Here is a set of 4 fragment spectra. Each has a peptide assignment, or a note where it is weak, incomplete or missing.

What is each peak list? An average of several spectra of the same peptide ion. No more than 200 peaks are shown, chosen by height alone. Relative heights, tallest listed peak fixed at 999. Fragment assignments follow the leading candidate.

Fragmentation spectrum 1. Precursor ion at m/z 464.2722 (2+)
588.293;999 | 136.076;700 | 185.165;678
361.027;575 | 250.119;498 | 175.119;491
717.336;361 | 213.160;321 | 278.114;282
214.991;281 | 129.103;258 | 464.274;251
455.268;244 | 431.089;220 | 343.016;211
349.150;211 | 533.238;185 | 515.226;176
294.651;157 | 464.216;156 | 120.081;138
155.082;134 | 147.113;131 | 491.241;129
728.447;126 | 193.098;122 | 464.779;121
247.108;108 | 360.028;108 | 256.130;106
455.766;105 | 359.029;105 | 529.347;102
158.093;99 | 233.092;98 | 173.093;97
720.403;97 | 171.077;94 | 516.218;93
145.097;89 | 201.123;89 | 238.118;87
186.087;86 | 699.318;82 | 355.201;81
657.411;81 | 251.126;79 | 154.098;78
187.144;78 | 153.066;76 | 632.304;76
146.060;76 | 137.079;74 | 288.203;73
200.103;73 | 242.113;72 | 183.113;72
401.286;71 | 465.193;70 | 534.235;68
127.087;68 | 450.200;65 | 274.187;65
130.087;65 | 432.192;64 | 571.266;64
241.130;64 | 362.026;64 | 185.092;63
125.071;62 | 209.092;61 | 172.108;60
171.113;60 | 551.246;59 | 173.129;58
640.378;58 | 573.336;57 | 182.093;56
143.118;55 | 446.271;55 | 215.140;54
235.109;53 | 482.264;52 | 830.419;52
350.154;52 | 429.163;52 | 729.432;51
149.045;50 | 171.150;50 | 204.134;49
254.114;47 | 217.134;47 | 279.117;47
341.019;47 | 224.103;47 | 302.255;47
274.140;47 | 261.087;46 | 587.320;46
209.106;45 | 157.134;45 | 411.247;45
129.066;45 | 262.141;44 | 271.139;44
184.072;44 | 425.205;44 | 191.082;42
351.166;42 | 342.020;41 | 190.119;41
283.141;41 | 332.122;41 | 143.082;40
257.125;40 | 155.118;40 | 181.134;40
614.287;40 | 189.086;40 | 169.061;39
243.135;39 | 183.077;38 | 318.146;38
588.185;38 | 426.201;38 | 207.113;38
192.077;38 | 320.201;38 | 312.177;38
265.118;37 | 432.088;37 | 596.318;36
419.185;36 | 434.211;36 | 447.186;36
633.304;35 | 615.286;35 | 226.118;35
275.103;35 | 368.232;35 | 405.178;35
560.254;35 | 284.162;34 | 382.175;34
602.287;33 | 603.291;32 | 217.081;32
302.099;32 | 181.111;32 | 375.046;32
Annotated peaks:
- y1 +R, 175.119
- y2 +L, 288.203
- y3 +I, 401.286
- y4 +Q, 529.347
- y5 +Q, 657.411
- y6 +A, 728.447
- b2 +QA, 200.103
- b3 +A, 271.139
- y1-NH3, 158.093
- y5-NH3, 640.378
- b2-H2O, 182.093
- b2-NH3, 183.077
- b3-NH3, 254.114
- b4-NH3, 382.175
- a2, 172.108
- prec-H2O^2+, 455.268
- prec^2+, 464.274
- prec-H2O^2+ 13C, 455.766
- prec^2+ 13C, 464.779
Proposed peptides: {"QAAQQILR": "90%"}
Theoretical neutral mass: 926.5298 Da
Explained intensity: 14%
Bonds covered: 6 of 7

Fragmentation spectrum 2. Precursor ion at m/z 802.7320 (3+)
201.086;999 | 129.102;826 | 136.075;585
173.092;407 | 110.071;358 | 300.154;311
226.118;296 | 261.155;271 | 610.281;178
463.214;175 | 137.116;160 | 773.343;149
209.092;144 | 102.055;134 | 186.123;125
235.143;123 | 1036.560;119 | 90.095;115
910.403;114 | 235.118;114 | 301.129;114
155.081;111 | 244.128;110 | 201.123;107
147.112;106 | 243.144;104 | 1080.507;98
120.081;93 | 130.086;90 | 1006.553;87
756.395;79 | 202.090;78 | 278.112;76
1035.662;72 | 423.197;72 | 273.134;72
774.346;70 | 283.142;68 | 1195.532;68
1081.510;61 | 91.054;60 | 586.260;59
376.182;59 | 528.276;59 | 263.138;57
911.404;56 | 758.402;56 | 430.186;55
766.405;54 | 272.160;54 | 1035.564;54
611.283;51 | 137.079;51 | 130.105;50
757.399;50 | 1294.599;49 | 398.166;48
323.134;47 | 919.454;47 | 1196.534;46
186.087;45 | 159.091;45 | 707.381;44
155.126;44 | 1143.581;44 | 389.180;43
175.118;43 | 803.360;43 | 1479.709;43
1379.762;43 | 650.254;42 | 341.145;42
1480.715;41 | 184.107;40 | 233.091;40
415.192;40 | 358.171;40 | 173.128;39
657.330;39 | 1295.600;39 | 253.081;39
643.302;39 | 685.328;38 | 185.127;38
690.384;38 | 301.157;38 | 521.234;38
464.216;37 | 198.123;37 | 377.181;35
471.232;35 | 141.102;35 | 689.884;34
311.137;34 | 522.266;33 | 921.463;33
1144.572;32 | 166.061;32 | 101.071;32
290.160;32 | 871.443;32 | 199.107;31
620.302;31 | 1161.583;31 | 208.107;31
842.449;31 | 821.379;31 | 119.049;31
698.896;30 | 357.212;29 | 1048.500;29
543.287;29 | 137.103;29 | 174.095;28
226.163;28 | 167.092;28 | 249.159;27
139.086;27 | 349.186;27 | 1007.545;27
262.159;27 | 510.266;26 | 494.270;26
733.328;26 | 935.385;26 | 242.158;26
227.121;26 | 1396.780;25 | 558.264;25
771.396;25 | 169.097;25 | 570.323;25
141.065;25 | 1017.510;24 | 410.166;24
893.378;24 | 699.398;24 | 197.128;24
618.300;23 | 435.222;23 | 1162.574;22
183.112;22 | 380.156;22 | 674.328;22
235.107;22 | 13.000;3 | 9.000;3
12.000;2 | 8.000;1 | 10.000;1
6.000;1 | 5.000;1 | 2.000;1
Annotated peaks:
- y1 +K, 147.112
- y2 +N, 261.155
- y3 +D, 376.182
- y4 +S, 463.214
- y5 +F, 610.281
- y6 +Y, 773.343
- y7 +H, 910.403
- y9 +GL, 1080.507
- y10 +D, 1195.532
- y11 +V, 1294.599
- y13 +GK, 1479.709
- y1-H2O, 129.102
- y1-NH3, 130.086
- y2-H2O, 243.144
- y2-NH3, 244.128
- y3-H2O, 358.171
- y7-NH3, 893.378
- internal YGK, 349.186
- internal YFS-H2O, 380.156
- internal YFS, 398.166
- internal DGLH, 423.197
- internal GLHY, 471.232
- H immonium, 110.071
- F immonium, 120.081
- Y immonium, 136.075
- y1-H2O 13C, 130.105
- Y immonium 13C, 137.079
- y2 13C, 262.159
- y4 13C, 464.216
- y5 13C, 611.283
- y6 13C, 774.346
- y7 13C, 911.404
- y9 13C, 1081.510
- y10 13C, 1196.534
- y11 13C, 1295.600
- y13 13C, 1480.715
Proposed peptides: {"DGNK[Label:13C(6)15N(2)]LDLYGKVDGLHYFSDNK": "99%"}
Theoretical neutral mass: 2405.1743 Da
Explained intensity: 38%
Bonds covered: 11 of 20

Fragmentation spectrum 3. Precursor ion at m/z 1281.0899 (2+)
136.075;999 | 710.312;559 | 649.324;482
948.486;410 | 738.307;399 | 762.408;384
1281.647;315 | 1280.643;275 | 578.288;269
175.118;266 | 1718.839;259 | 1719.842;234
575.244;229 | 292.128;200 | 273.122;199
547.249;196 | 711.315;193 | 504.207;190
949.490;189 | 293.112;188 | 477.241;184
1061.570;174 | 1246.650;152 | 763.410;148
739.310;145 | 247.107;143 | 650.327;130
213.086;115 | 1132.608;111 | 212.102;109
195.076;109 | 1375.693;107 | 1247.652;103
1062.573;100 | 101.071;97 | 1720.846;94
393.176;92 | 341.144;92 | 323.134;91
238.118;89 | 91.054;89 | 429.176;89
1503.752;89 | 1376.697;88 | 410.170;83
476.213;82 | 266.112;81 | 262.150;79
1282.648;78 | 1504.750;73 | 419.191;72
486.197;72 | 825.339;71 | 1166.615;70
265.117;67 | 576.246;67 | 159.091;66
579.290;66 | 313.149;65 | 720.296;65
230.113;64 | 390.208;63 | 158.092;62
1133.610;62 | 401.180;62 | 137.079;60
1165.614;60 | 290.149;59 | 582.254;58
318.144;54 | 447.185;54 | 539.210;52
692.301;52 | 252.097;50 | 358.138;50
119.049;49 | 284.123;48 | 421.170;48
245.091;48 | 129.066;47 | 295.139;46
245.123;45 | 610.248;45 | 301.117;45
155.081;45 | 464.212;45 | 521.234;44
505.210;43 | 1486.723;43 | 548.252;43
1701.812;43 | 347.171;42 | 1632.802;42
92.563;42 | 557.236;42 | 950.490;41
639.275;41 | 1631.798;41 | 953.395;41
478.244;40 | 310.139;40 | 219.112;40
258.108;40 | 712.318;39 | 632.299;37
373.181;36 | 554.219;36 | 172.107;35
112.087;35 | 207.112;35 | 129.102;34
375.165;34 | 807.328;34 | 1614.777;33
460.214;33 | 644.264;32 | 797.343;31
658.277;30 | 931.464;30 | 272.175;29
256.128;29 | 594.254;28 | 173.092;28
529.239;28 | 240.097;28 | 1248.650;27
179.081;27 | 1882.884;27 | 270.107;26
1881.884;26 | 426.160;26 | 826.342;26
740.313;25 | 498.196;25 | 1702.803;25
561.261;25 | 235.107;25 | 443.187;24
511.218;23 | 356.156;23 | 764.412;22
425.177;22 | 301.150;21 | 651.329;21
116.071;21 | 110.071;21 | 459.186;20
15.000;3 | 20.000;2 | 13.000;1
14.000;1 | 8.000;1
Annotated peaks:
- y1 +R, 175.118
- y2 +S, 262.150
- y3 +Q, 390.208
- y4 +S, 477.241
- y5 +T, 578.288
- y6 +A, 649.324
- y7 +L, 762.408
- y8 +W, 948.486
- y9 +L, 1061.570
- y10 +A, 1132.608
- y11 +N, 1246.650
- y12 +E, 1375.693
- y13 +Q, 1503.752
- y14 +Q, 1631.798
- y15 +S, 1718.839
- b2 +GA, 129.066
- b3 +Y, 292.128
- b4 +E, 421.170
- y1-NH3, 158.092
- y2-NH3, 245.123
- y3-NH3, 373.181
- y4-NH3, 460.214
- y5-NH3, 561.261
- y6-NH3, 632.299
- y8-NH3, 931.464
- y13-NH3, 1486.723
- y14-NH3, 1614.777
- y15-NH3, 1701.812
- a2, 101.071
- a4, 393.176
- internal AT-H2O, 155.081
- internal AT, 173.092
- internal AY-CO, 207.112
- internal QE-CO, 230.113
- internal AY, 235.107
- internal QE-H2O, 240.097
- internal QE, 258.108
- internal YE-CO, 265.117
- internal YE, 293.112
- internal QENA, 443.187
- R-NH3 immonium, 112.087
- Y immonium, 136.075
- W immonium, 159.091
- Y immonium 13C, 137.079
- y4 13C, 478.244
- y5 13C, 579.290
- y6 13C, 650.327
- y6 13C2, 651.329
- y7 13C, 763.410
- y7 13C2, 764.412
- y8 13C, 949.490
- y8 13C2, 950.490
- y9 13C, 1062.573
- y10 13C, 1133.610
- y11 13C, 1247.652
- y11 13C2, 1248.650
- y12 13C, 1376.697
- y13 13C, 1504.750
- y14 13C, 1632.802
- y15-NH3 13C, 1702.803
- y15 13C, 1719.842
- y15 13C2, 1720.846
Proposed peptides: {"GAYEMAY[Carbamidomethyl]SQQENALWLATSQSR": "85%", "GAYEMAY[Carbamidomethyl]SQQENALWIATSQSR": "15%"}
Theoretical neutral mass: 2560.1653 Da
Explained intensity: 52%
Bonds covered: 18 of 21

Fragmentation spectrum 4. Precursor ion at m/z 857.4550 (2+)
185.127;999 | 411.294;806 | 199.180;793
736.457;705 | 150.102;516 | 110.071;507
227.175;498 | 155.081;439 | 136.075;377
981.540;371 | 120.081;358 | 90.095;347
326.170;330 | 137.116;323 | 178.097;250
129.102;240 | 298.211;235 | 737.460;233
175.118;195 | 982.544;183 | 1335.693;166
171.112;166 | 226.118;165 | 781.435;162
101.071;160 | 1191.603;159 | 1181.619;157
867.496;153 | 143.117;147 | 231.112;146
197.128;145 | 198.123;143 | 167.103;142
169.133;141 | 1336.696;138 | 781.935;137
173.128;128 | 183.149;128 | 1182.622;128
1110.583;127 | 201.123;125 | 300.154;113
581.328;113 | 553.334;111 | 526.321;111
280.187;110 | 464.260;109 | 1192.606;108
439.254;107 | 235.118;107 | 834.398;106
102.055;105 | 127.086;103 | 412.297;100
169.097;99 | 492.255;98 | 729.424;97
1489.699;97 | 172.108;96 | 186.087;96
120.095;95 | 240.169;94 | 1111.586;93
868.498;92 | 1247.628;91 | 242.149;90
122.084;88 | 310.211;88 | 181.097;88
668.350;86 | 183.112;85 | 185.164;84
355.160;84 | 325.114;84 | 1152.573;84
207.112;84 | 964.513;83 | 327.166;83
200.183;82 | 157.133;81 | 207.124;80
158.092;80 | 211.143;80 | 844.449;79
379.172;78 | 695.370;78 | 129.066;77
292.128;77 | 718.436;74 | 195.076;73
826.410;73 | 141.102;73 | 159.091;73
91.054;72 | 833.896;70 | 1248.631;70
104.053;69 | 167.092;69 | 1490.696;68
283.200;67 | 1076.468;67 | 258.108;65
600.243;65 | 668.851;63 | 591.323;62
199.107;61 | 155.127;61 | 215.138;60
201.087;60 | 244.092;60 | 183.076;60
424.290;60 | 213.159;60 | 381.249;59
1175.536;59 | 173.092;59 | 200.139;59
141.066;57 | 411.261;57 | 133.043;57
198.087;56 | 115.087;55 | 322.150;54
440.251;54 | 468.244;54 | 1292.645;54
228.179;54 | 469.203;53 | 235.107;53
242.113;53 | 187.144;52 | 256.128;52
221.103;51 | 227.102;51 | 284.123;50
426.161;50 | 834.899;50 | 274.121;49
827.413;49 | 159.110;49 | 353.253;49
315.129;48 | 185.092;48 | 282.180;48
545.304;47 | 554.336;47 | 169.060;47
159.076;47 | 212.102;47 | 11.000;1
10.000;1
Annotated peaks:
- b2 +LI, 227.175
- b3 +A, 298.211
- a2, 199.180
- E immonium, 102.055
- M immonium, 104.053
- a2 13C, 200.183
- b2 13C, 228.179
Proposed peptides: {"LIAMAENM[Carbamidomethyl]PIDILR[Carbamidomethyl]": "30%", "LIAM[Carbamidomethyl]AENMPIDILR[Carbamidomethyl]": "25%"}
The fragments leave the site open.

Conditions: The sample is from Escherichia coli. How were the ions fragmented? By HCD.